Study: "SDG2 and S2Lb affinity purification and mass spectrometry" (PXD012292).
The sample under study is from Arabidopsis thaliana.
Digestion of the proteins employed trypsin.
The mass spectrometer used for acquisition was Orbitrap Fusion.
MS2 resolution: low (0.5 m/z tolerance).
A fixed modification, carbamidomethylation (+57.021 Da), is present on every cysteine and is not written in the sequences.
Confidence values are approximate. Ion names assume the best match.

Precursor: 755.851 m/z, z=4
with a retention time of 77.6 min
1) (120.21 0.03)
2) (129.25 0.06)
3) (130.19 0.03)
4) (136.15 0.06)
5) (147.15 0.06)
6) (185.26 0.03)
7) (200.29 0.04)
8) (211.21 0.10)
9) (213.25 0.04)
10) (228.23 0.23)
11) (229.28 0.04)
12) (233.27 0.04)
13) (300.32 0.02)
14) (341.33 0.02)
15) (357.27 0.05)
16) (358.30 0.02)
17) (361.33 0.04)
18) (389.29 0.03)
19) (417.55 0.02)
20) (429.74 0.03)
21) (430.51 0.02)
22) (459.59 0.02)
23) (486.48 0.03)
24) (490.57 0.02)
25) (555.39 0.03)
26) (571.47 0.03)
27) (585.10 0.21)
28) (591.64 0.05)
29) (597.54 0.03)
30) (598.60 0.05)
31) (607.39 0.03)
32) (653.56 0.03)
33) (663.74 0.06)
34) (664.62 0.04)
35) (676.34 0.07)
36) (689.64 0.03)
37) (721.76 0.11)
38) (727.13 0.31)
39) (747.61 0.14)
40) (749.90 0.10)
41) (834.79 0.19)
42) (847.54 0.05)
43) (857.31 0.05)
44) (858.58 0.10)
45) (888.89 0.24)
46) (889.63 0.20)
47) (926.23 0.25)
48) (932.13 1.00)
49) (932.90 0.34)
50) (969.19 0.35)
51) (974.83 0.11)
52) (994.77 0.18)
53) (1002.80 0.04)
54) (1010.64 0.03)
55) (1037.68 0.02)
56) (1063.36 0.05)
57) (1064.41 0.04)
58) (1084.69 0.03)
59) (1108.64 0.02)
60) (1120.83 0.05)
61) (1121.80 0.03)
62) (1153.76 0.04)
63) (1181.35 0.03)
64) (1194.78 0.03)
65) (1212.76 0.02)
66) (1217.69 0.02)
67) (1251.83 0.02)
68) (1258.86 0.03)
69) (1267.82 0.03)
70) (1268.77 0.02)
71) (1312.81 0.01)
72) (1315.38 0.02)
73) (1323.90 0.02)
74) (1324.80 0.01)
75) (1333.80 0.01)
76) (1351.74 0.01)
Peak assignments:
147.15,y1 +K
858.58,y7
486.48,y8 2+ +L
1084.69,y9 +L
1212.76,y10 +Q
994.77,y17 2+
1063.36,y18 2+ +H
1120.83,y19 2+ +D
747.61,y19 3+
834.79,y21 3+ +NF
932.13,y23 3+ +EY
974.83,y24 3+ +Q
228.23,b2 +VQ
357.27,b3 +E
969.19,b16 2+
129.25,y1-H2O
211.21,b2-NH3
200.29,a2
721.76,y12 2+ or y6
888.89,y15 2+ or y22 3+
926.23,y23-H2O 3+ or y23-NH3 3+
120.21,immonium F
136.15,immonium Y
ID: VQEYNFDHPDAFDTEQLLHCAETLK 99%
Mods: only the fixed ones
Share of listed intensity explained: 57%
Backbone bonds with an ion: 12 of 24
Precursor neutral mass: 3019.375 Da